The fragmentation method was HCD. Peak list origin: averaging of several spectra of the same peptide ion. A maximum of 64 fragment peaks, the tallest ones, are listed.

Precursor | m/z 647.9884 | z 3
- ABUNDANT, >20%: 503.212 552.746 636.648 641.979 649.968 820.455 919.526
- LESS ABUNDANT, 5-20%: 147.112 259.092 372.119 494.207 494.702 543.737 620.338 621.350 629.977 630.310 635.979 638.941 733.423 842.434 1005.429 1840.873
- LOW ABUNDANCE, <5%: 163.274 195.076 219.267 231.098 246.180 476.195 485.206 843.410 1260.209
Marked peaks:
m/z 147.112: y1 +K
m/z 246.180: y2 +V
m/z 620.338: y5 +TC(cam)L
m/z 733.423: y6 +L
m/z 820.455: y7 +S
m/z 919.526: y8 +V
m/z 842.434: y13^2
m/z 259.092: b2 +EE
m/z 372.119: b3-H2O
m/z 503.212: b7-H2O^2
m/z 552.746: b8-H2O^2
m/z 231.098: a2
m/z 641.979: precursor-H2O^3
m/z 621.350: y5 13C
Suggested sequence: EEMTK(hex)NQVSLTC(cam)LVK
Chance of being right: 99%
Other candidates: n/a
Chemical formula: C80H140N20O31S2